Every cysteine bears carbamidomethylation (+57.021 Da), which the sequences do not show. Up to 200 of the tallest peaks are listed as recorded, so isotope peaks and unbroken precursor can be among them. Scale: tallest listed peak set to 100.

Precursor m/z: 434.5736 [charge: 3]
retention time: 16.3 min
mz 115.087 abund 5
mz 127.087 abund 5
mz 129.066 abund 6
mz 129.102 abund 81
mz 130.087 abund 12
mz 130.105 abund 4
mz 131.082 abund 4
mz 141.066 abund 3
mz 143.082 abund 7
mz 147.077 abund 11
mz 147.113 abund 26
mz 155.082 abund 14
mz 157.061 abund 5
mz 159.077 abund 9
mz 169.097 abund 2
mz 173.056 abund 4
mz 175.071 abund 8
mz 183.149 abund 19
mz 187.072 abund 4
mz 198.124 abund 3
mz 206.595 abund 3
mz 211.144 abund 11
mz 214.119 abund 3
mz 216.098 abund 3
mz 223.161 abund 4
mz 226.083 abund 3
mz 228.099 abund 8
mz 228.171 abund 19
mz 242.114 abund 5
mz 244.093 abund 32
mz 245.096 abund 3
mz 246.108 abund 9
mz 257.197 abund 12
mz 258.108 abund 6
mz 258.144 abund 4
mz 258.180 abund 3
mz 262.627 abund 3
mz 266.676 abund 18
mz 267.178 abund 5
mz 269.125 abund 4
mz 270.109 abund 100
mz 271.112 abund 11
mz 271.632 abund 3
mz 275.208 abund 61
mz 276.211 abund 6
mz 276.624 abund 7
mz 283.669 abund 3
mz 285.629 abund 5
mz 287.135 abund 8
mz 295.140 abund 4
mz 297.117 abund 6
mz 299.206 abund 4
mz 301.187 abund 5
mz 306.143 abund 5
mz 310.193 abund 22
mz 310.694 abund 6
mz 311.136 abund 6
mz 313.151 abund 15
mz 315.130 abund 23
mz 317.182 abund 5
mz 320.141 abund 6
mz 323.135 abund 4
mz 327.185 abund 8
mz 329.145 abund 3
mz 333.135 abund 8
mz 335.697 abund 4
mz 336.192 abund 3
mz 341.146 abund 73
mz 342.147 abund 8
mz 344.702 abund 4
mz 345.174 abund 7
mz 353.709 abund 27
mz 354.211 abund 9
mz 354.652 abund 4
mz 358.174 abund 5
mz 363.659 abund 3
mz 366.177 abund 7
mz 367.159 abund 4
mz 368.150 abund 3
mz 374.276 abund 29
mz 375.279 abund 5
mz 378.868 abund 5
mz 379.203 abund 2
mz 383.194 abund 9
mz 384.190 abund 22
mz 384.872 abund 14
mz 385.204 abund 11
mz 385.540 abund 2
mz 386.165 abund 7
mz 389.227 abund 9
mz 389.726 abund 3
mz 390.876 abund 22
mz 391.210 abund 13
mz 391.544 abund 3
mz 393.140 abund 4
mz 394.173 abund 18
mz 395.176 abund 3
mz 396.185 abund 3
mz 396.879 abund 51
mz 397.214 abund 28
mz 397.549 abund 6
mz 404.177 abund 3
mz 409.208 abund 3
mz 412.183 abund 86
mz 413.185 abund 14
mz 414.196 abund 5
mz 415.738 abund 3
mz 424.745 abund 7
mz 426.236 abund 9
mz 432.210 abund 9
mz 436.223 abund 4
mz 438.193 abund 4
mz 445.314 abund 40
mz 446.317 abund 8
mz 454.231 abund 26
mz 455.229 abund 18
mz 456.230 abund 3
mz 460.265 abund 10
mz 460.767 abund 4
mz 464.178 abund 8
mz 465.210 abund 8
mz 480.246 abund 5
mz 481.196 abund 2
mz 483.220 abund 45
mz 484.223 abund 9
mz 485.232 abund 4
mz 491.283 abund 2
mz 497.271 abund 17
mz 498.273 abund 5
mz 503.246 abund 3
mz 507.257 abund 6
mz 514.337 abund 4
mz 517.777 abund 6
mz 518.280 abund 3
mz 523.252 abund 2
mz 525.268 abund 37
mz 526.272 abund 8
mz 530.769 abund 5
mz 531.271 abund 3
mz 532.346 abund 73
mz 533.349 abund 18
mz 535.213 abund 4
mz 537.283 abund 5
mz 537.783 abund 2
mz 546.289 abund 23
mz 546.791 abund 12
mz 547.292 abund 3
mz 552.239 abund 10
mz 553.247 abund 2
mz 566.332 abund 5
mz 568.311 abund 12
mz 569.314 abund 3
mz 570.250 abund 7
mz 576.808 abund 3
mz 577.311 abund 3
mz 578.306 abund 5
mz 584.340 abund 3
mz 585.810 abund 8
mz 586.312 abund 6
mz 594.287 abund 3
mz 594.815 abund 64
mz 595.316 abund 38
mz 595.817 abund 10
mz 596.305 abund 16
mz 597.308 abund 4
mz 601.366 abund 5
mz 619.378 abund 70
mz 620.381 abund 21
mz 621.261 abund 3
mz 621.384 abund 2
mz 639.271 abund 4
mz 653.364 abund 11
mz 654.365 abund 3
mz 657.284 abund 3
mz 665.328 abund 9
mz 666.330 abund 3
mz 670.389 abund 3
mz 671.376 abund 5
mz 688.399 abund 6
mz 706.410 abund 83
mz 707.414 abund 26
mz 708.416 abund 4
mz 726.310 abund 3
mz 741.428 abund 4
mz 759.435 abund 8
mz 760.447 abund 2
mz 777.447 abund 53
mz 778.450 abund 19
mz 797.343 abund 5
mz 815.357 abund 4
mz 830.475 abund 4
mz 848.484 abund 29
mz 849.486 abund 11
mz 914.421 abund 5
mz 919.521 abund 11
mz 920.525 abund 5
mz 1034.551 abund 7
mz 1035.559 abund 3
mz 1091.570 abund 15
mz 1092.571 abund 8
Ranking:
- LPGDAAASSSAVKK [99%]
Calculated monoisotopic mass: 1300.6987 Da
Error: +0.2 ppm
Bond coverage: 13 of 13
Assignments: 147.113 = y(1); 275.208 = y(2); 374.276 = y(3); 445.314 = y(4); 223.161 = y(4)(2+); 532.346 = y(5); 266.676 = y(5)(2+); 619.378 = y(6); 310.193 = y(6)(2+); 706.410 = y(7); 353.709 = y(7)(2+); 777.447 = y(8); 389.227 = y(8)(2+); 848.484 = y(9); 424.745 = y(9)(2+); 919.521 = y(10); 460.265 = y(10)(2+); 1034.551 = y(11); 517.777 = y(11)(2+); 1091.570 = y(12); 546.289 = y(12)(2+); 594.815 = y(13)(2+); 396.879 = y(13)(3+); 211.144 = b(2); 383.194 = b(4); 454.231 = b(5); 525.268 = b(6); 596.305 = b(7); 578.306 = b(13)(2+); 129.102 = y(1)-18; 130.087 = y(1)-17; 257.197 = y(2)-18; 258.180 = y(2)-17; 514.337 = y(5)-18; 601.366 = y(6)-18; 301.187 = y(6)-18(2+); 688.399 = y(7)-18; 344.702 = y(7)-18(2+); 759.435 = y(8)-18; 830.475 = y(9)-18; 415.738 = y(9)-18(2+); 537.283 = y(12)-18(2+); 585.810 = y(13)-18(2+); 436.223 = b(5)-18; 507.257 = b(6)-18; 665.328 = b(8)-18; 183.149 = a(2); 426.236 = a(5); 497.271 = a(6); 568.311 = a(7); 115.087 = int AA-28; 127.087 = int PG-28; 131.082 = int AS-28; 141.066 = int AS-18; 143.082 = int AA; 147.077 = int SS-28; 155.082 = int PG; 157.061 = int SS-18; 159.077 = int AS; 173.056 = int GD; 175.071 = int SS; 187.072 = int DA; 214.119 = int AAA; 228.099 = int ASS-18; 228.171 = int VK; 244.093 = int GDA; 246.108 = int ASS; 258.108 = int DAA; 258.144 = int SAV; 270.109 = int PGD; 299.206 = int AVK; 315.130 = int GDAA; 329.145 = int DAAA; 341.146 = int PGDA; 345.174 = int SSAV; 412.183 = int PGDAA; 483.220 = int PGDAAA; 130.105 = y(1)-18 isotope; 245.096 = int GDA isotope; 267.178 = y(5)(2+) isotope; 271.112 = int PGD isotope; 276.211 = y(2) isotope; 310.694 = y(6)(2+) isotope; 342.147 = int PGDA isotope; 354.211 = y(7)(2+) isotope; 375.279 = y(3) isotope; 389.726 = y(8)(2+) isotope; 397.214 = y(13)(3+) isotope; 397.549 = y(13)(3+) 2nd isotope; 413.185 = int PGDAA isotope; 446.317 = y(4) isotope; 460.767 = y(10)(2+) isotope; 484.223 = int PGDAAA isotope; 498.273 = a(6) isotope; 518.280 = y(11)(2+) isotope; 526.272 = b(6) isotope; 533.349 = y(5) isotope; 537.783 = y(12)-18(2+) isotope; 546.791 = y(12)(2+) isotope; 547.292 = y(12)(2+) 2nd isotope; 569.314 = a(7) isotope; 586.312 = y(13)-18(2+) isotope; 595.316 = y(13)(2+) isotope; 595.817 = y(13)(2+) 2nd isotope; 597.308 = b(7) isotope; 620.381 = y(6) isotope; 621.384 = y(6) 2nd isotope; 666.330 = b(8)-18 isotope; 707.414 = y(7) isotope; 708.416 = y(7) 2nd isotope; 778.450 = y(8) isotope; 849.486 = y(9) isotope; 920.525 = y(10) isotope; 1035.559 = y(11) isotope; 1092.571 = y(12) isotope

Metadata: Recorded for this sample: run type: standard. Spectra were acquired by HCD fragmentation. No biological sample was used; the peptides were synthesised.